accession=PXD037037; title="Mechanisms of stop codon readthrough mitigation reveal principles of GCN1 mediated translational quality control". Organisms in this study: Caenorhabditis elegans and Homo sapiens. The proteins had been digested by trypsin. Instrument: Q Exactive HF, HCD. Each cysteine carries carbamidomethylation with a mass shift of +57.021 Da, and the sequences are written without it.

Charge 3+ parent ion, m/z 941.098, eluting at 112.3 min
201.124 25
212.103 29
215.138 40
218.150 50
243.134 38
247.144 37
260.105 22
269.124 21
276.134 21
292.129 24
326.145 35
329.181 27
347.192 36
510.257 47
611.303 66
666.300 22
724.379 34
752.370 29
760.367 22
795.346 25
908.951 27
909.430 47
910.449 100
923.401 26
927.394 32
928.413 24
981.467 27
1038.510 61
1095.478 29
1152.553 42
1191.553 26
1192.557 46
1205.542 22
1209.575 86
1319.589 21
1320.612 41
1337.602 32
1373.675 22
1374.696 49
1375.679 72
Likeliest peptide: GGPGGPGGFEGGPAGAGGFQGNGAGELTYEAK (confidence 0.90)
Chemical formula: C122H177N35O43
Theoretical neutral mass: 2820.2739 Da
Share of listed intensity explained: 65%
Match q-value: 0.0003
Residues whose order the peaks leave open: G1-P3, P6-G12, P13-A14, G15-Q20, G23-A24, G25-L27, A31-K32
Fragment assignments: 201.124 y_2-17; 212.103 b_3; 215.138 int LT; 218.150 y_2; 243.134 int EL; 269.124 b_4; 276.134 int FQ; 326.145 b_5; 329.181 y_3-18; 347.192 y_3; 510.257 y_4; 611.303 y_5; 666.300 b_9-18; 795.346 b_10-18; 910.449 y_8; 927.394 b_12; 1038.510 y_10; 1095.478 b_14; 1152.553 y_11; 1191.553 y_12-18; 1192.557 y_12-17; 1205.542 b_16-18; 1209.575 y_12; 1320.612 y_13-17